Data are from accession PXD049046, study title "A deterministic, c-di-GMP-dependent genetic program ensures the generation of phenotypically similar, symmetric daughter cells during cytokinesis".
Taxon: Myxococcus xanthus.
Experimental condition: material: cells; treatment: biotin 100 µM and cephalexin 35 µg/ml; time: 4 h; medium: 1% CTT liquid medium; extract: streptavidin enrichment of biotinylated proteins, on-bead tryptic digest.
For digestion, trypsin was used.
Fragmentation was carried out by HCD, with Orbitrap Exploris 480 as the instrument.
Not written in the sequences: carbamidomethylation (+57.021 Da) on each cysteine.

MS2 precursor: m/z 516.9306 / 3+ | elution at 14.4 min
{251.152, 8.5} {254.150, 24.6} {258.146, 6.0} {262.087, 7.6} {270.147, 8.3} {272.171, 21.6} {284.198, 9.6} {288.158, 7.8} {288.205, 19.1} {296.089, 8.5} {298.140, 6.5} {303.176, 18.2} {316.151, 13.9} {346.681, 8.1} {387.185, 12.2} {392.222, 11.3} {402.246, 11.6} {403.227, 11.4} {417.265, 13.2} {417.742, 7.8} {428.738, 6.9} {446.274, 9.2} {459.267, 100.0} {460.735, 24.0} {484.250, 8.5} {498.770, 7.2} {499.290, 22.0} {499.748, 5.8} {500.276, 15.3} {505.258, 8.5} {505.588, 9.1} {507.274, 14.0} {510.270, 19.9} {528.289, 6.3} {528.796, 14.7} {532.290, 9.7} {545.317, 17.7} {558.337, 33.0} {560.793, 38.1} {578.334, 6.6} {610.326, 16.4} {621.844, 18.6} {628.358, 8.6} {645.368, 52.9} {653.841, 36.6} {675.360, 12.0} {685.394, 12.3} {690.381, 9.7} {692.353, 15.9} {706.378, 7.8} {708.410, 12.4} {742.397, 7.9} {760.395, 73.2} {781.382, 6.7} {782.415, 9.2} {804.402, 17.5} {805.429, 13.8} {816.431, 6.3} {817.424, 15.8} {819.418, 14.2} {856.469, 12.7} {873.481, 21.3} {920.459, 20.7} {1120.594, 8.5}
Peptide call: NQSVTVDIM[+15.9949]QGGRK
ID confidence: 99%
Formula: C62H109N21O23S | Monoisotopic mass: 1547.7726 Da | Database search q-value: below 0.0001 | Order not fixed by the main ion series: N1-Q2, G11-K14
Marked peaks: internal-SVT-H2O = 270.15, internal-SVT = 288.16, internal-TVD-H2O = 298.14, internal-TVD = 316.15, y6++ = 346.68, y7++ = 403.23, y4 = 417.27, y8-CH4SO++ = 428.74, y8++ = 460.74, y9++ = 510.27, y5-NH3 = 528.29, y10-CH4SO++ = 528.80, y5 = 545.32, y10++ = 560.79, y11++ = 610.33, y12-CH4SO++ = 621.84, y6-CH4SO = 628.36, y12++ = 653.84, y6 = 692.35, y7 = 805.43, y8-CH4SO = 856.47, y8 = 920.46, y10 = 1120.59
Likely also present: GTLDSVGVAGR, 2+, precursor 516.28. Ions: y3 = 303.18, y4 = 402.25, y5 = 459.27, y6 = 558.34, y7 = 645.37, y8 = 760.40, y9 = 873.48